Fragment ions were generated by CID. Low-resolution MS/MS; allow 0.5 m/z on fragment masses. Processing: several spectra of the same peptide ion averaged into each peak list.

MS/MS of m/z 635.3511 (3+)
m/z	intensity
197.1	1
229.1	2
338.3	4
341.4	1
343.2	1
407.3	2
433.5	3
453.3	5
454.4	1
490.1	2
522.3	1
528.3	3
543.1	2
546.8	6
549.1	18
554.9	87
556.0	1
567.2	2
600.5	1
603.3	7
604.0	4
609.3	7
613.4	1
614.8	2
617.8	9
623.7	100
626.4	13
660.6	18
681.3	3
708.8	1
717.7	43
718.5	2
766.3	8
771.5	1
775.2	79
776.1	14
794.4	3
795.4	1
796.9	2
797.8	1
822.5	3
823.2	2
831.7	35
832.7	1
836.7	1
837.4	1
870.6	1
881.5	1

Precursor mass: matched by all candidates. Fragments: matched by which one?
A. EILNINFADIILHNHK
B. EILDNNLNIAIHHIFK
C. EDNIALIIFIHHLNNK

The answer is B. Looking at matched b and y ions, we get 4 for A, 12 for B and 4 for C.

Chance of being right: 99%
Fragment assignments: 554.9 y14+++ | 775.2 y13++ | 717.7 y12++ | 831.7 y14++ | 549.1 y14-NH3+++ or y14-H2O+++ | 660.6 y11++ | 766.3 y13-H2O++ or y13-NH3++ | 453.3 b4-H2O | 338.3 b3-H2O | 822.5 y14-H2O++ | 433.5 y7++ | 796.9 b14-H2O++ | 407.3 y3 | 567.2 b5-H2O | 454.4 b4-H2O M+1